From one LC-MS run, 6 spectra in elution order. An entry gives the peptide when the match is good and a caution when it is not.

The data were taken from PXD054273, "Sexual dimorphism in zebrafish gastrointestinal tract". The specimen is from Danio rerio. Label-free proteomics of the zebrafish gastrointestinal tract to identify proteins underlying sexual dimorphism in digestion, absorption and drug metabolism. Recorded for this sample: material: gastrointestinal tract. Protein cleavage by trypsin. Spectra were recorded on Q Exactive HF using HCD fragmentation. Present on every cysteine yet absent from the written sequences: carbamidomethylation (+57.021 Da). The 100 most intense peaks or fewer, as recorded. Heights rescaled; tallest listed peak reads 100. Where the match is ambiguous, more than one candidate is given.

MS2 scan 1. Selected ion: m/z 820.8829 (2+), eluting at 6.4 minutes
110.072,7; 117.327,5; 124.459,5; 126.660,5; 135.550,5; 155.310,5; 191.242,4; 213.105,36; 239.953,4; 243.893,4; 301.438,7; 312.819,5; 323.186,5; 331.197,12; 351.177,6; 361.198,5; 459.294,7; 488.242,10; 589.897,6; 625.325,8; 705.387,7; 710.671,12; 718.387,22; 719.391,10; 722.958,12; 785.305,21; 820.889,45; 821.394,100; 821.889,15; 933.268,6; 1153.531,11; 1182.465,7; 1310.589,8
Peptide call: AAAHHFGSQCDKPSK (confidence 90%)
Share of listed intensity explained: 16%
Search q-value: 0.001
Protein match: NADH dehydrogenase [ubiquinone] 1 alpha subcomplex subunit 8 (ndufa8, Q6PC22)
Observed mass: 1639.751 Da
Stretches of unproven order: A1-H4, F6-D11, P13-K15
Ion assignments: y3 (331.197); y4 (459.294); y10 (1153.531); b4 (351.177); b5 (488.242); b11 (1182.465); b12 (1310.589); imm(H) (110.072)

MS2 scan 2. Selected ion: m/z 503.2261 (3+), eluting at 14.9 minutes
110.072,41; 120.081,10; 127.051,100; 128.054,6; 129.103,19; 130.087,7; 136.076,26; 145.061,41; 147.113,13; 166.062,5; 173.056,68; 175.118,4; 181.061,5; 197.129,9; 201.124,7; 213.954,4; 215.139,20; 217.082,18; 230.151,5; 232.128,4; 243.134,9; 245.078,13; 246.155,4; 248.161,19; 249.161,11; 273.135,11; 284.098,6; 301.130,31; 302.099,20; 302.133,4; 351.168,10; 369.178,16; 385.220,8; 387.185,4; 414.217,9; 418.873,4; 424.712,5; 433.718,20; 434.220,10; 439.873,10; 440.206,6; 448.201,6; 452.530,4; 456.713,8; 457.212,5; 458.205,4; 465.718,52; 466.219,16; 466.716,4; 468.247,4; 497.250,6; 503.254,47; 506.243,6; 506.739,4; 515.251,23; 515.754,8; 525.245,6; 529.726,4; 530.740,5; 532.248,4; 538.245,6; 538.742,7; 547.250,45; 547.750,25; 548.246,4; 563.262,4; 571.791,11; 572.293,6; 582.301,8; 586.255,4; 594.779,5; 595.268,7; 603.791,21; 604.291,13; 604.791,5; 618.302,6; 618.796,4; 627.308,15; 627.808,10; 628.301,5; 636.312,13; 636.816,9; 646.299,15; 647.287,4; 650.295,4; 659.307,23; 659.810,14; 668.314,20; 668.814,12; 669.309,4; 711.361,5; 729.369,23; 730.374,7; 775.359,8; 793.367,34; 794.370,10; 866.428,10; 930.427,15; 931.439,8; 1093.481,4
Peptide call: GDEIYHFNM[Oxidation]HTK (confidence 99%)
Share of listed intensity explained: 69%
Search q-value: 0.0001
Protein match: Hemopexin (hpx, Q6PHG2)
Observed mass: 1506.656 Da
Stretches of unproven order: G1-D2, N8-M9
Ion assignments: y1 (147.113); y2 (248.161); y3 (385.220); y5 (646.299); y6 (793.367); y7 (930.427); y7++ (465.718); y8 (1093.481); y8++ (547.250); y9++ (603.791); y10++ (668.314); b2 (173.056); b3 (302.099); y1-H2O (129.103); y1-NH3 (130.087); y2-H2O (230.151); y5-CH4SO (582.301); y6-CH4SO (729.369); y6-H2O (775.359); y7-CH4SO (866.428); y7-CH4SO++ (433.718); y7-H2O++ (456.713); y8-CH4SO++ (515.251); y8-H2O++ (538.245); y9-CH4SO++ (571.791); y10-CH4SO++ (636.312); y10-H2O++ (659.307); a2 (145.061); int EI-CO (215.139); int DE-CO (217.082); int EI (243.134); int DE (245.078); int YH-CO (273.135); int YH (301.130); int IYH (414.217); int YHF (448.201); imm(H) (110.072); imm(F) (120.081); imm(Y) (136.076); int YH isotope (302.133); y7-CH4SO++ isotope (434.220); y7-H2O++ isotope (457.212); y7++ isotope (466.219); y8-CH4SO++ isotope (515.754); y8-H2O++ isotope (538.742); y8++ isotope (547.750); y9-CH4SO++ isotope (572.293); y9++ isotope (604.291); y9++ 2nd isotope (604.791); y10-CH4SO++ isotope (636.816); y10-H2O++ isotope (659.810); y10++ isotope (668.814); y10++ 2nd isotope (669.309); y6-CH4SO isotope (730.374); y6 isotope (794.370)

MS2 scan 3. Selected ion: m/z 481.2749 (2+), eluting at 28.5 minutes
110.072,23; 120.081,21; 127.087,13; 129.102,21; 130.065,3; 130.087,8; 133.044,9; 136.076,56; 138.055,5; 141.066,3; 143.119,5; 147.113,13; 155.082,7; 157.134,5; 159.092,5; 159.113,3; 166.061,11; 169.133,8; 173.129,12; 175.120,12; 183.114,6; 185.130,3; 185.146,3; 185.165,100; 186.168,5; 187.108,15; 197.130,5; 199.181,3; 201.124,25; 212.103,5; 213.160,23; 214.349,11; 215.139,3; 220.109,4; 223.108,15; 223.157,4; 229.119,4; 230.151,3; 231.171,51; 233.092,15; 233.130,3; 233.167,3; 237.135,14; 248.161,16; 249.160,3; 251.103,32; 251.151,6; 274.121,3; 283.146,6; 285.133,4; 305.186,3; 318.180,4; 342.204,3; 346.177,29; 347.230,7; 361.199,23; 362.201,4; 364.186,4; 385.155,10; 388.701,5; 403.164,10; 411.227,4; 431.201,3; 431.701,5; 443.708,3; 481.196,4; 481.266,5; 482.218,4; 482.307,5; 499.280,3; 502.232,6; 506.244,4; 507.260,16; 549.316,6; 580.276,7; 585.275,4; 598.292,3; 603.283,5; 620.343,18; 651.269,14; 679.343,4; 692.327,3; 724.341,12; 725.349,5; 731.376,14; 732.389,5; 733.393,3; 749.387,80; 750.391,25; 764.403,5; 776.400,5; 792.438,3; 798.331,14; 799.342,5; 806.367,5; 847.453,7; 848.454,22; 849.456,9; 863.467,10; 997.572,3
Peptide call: LVELCVTK (confidence 98%)
Share of listed intensity explained: 38%
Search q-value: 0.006
Protein match: ubiquitinyl hydrolase 1 (usp9, A0A8M2BF50)
Observed mass: 960.535 Da
Stretches of unproven order: none
Ion assignments: y1 (147.113); y2 (248.161); y3 (347.230); y4 (507.260); y5 (620.343); y6 (749.387); y7 (848.454); b2 (213.160); b3 (342.204); y1-H2O (129.102); y1-NH3 (130.087); y2-H2O (230.151); y6-H2O (731.376); a2 (185.165); int ELC-H2O (385.155); int ELC (403.164); int VELC (502.232); imm(C(cam)) (133.044); a2 isotope (186.168); y6 isotope (750.391); y7 isotope (849.456)

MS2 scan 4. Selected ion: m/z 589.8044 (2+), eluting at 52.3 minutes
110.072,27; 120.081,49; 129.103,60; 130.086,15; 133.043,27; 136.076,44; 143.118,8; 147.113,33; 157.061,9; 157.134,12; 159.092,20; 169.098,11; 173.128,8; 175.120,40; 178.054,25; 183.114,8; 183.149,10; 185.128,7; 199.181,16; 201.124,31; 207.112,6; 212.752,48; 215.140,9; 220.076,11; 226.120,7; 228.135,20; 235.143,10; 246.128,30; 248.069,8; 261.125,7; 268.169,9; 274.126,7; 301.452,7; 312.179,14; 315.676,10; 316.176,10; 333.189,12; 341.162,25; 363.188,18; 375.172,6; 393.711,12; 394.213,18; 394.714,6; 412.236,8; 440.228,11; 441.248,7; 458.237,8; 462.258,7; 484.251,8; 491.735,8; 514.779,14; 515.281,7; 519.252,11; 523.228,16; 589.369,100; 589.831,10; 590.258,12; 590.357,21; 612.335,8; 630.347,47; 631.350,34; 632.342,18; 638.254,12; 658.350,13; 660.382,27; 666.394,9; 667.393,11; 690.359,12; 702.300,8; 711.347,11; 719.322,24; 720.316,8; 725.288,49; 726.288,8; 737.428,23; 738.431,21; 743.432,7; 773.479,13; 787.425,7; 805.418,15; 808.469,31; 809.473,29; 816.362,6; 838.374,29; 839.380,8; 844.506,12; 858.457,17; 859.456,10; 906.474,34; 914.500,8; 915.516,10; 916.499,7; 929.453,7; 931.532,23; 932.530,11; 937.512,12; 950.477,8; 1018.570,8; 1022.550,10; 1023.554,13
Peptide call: CSSAIMQIIR (confidence 85%)
Share of listed intensity explained: 11%
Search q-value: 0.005
Protein match: Apolipoprotein B-100 (apobb.2, A0A8M1RMK1)
Observed mass: 1177.594 Da
Stretches of unproven order: M6-I9
Ion assignments: y1 (175.120); y5 (660.382); y6 (773.479); y7 (844.506); y8 (931.532); y9 (1018.570); b2 (248.069); y8-NH3 (914.500); a1 (133.043); a2 (220.076); y8 isotope (932.530)
Probably co-isolated: KGVNLPGAAVDLPAVSEK, 3+, precursor 589.00. Ions: y1 (147.113); y3 (363.188); y4 (462.258); y6 (630.347); b7 (666.394); b8 (737.428); y7 (743.432); b9 (808.469); y8 (858.457)

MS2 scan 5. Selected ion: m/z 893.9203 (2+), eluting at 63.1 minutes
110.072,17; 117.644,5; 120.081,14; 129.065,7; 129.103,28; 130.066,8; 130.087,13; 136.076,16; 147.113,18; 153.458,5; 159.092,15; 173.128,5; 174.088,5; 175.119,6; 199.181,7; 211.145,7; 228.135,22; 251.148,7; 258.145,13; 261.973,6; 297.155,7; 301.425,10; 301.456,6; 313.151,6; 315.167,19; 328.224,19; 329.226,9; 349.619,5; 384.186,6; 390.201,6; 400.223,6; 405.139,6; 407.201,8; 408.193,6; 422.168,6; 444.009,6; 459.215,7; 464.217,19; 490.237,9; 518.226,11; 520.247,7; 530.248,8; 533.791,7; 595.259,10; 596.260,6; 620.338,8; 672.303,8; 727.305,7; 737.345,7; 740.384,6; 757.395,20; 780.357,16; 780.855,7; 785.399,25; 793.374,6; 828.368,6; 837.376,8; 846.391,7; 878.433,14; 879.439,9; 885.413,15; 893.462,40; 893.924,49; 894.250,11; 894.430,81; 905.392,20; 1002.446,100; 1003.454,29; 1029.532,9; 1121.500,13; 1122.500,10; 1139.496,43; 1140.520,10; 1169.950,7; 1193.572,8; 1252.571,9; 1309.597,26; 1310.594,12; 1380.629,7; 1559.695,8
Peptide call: LNSYGIHPFYMGMEK (confidence 99%)
Share of listed intensity explained: 68%
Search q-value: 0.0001
Protein match: Sucrase-isomaltase, intestinal (si, A0AC58HWA7)
Observed mass: 1785.826 Da
Stretches of unproven order: M13-E14
Ion assignments: y1 (147.113); y3 (407.201); y4 (464.217); y5 (595.259); y7 (905.392); y8 (1002.446); y9 (1139.496); y10 (1252.571); y11 (1309.597); y13 (1559.695); y13++ (780.357); y14++ (837.376); b2 (228.135); b3 (315.167); b7 (785.399); b9 (1029.532); b12 (1380.629); y1-H2O (129.103); y1-NH3 (130.087); y2-H2O (258.145); y9-H2O (1121.500); y14-H2O++ (828.368); b3-H2O (297.155); b5-NH3 (518.226); a7 (757.395); prec-NH3++ (885.413); prec++ (893.924); int PFY (408.193); int NSYG (422.168); imm(H) (110.072); imm(F) (120.081); imm(Y) (136.076); y5 isotope (596.260); y13++ isotope (780.855); prec++ isotope (894.430); y8 isotope (1003.454); y9-H2O isotope (1122.500); y11 isotope (1310.594)

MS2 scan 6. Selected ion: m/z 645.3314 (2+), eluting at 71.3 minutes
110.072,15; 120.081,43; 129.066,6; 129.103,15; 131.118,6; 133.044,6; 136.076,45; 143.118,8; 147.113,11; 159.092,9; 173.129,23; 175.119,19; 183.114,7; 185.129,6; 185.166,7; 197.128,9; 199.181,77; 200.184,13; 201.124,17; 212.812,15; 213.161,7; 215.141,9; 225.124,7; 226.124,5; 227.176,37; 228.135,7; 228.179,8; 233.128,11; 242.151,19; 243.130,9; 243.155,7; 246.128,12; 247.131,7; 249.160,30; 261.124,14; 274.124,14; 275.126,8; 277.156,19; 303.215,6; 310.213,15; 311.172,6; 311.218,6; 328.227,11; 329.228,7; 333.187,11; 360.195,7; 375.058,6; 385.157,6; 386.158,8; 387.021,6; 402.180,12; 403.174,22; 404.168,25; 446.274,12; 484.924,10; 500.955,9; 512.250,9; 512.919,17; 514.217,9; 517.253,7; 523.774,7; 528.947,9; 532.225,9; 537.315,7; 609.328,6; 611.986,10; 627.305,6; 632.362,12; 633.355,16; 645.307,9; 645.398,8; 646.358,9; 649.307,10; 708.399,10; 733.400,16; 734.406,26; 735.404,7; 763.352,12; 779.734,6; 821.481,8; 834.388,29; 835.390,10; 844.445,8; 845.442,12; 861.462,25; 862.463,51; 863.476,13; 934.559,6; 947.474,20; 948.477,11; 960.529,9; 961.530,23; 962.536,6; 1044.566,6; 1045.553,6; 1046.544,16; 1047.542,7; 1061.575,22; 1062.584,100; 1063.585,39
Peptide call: unknown
Observed mass: 1288.648 Da
Some peaks fit a peptide that may have been co-isolated: LITVQTWLTGR, 2+, precursor 644.37. Ions: y1 (175.119); b2 (227.176); y3 (333.187); y4 (446.274); y6 (733.400); y7 (861.462); y8 (960.529); y9 (1061.575)